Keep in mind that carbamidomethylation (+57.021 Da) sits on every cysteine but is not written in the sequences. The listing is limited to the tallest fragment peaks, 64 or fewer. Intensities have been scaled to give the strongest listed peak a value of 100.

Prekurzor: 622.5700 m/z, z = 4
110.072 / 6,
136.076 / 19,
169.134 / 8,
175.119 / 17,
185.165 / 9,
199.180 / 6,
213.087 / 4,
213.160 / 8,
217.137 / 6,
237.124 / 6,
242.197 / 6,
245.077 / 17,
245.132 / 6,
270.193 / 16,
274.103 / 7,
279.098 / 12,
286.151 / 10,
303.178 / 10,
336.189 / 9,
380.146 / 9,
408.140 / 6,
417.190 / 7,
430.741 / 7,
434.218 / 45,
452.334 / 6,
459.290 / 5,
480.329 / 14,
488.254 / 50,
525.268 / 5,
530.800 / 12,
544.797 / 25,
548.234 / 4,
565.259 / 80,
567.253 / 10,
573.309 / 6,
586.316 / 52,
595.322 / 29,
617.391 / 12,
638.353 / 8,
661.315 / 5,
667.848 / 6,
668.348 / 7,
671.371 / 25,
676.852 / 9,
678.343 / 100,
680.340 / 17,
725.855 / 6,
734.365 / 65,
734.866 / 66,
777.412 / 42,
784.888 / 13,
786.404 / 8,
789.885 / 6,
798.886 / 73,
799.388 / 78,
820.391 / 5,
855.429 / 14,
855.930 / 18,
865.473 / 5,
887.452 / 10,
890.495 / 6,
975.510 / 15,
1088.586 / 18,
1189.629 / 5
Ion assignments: 175.119: y1 | 303.178: y2 | 434.218: y3 | 565.259: y4 | 678.343: y5 | 777.412: y6 | 890.495: y7 | 270.193: b2 | 480.329: b4 | 617.391: b5 | 430.741: b7++ | 975.510: b8 | 488.254: b8++ | 1088.586: b9 | 544.797: b9++ | 1189.629: b10 | 595.322: b10++ | 676.852: b11++ | 734.365: b12++ | 798.886: b13++ | 855.429: b14++ | 286.151: y2-NH3 | 417.190: y3-NH3 | 548.234: y4-NH3 | 661.315: y5-NH3 | 586.316: b10-H2O++ | 667.848: b11-H2O++ | 725.855: b12-NH3++ | 789.885: b13-H2O++ | 242.197: a2 | 452.334: a4 | 185.165: internal LV-CO | 213.160: internal LV | 217.137: internal LM-CO | 245.077: internal ED | 245.132: internal LM | 279.098: internal YD | 380.146: internal TYD | 408.140: internal YDE | 110.072: imm. H | 136.076: imm. Y | 668.348: b11-H2O++ isotope | 734.866: b12++ isotope | 799.388: b13++ isotope | 855.930: b14++ isotope
Potential peptides:
- RIPIHNEDITYDELVLMMQR via the M+1 peak [good]
Elemental formula: C108H176N30O33S2; Matched intensity: 86%; Taxon: Homo sapiens

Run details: The analysed material came from Homo sapiens. The proteins were cleaved with trypsin. Fragmentation: HCD.